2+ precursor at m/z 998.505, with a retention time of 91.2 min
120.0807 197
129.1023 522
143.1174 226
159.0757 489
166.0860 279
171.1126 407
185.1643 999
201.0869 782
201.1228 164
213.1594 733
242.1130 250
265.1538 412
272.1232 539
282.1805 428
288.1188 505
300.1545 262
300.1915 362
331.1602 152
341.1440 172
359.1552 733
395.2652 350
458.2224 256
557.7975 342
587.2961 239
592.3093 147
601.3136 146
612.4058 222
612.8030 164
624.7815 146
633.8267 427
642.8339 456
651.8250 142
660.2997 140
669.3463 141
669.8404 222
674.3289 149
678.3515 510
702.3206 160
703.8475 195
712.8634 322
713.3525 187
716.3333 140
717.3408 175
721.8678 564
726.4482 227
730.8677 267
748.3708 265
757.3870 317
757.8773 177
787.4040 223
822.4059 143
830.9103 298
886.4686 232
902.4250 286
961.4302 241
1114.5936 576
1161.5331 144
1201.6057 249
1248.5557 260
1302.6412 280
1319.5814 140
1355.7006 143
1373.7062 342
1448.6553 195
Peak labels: y1 +F (166.0860), y2 +V (265.1538), b2 +VI (213.1594), b3 +S (300.1915), b6 +IKA (612.4058), b7 +N (726.4482), b10 +C[Carbamidomethyl]ID (1114.5936), b10^2 (557.7975), b11^2 +S (601.3136), b13 +TA (1373.7062), b14^2 +S (730.8677), b16^2 +AE (830.9103), b3-H2O (282.1805), b4-H2O (395.2652), b11-H2O^2 (592.3093), b12-H2O^2 (642.8339), b13-H2O (1355.7006), b13-H2O^2 (678.3515), b14-H2O^2 (721.8678), b15-H2O^2 (757.3870), b15-NH3^2 (757.8773), b16-NH3^2 (822.4059), a2 (185.1643), internal-AV-CO (143.1174), internal-AS (159.0757), internal-AV (171.1126), internal-AE (201.0869), internal-IS (201.1228), internal-AEA (272.1232), internal-SAE (288.1188), internal-EAV (300.1545), internal-TASA (331.1602), internal-ASAE (359.1552), immonium F (120.0807)
Candidates:
* VISIKANC[Carbamidomethyl]IDSTASAEAVF (confidence 99%)
PTMs: carbamidomethylation on C8 | Formula: C86H142N22O30S | Calculated mass: 1994.9983 Da | Intensity explained: 66% | Bond coverage: 11 of 18 | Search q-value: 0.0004 | Protein match: rRNA 2'-O-methyltransferase fibrillarin (FBL, P22087) | Protein's organism: Homo sapiens | Precursor neutral mass: 1994.995 Da | Stretches of unproven order: V1-I2, I4-A6, C8-D10, T12-A13, A15-E16

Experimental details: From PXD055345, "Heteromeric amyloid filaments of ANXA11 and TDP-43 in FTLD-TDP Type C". Source organism: Homo sapiens. Recorded for this sample: material: prefrontal cortex, sarkosyl-insoluble filament extract; clinical group: FTLD-TDP type C; extract: sarkosyl-insoluble, chymotrypsin digest; fraction: 5. Proteins were digested with chymotrypsin. The instrument in this experiment was Q Exactive Plus; ions were fragmented by HCD.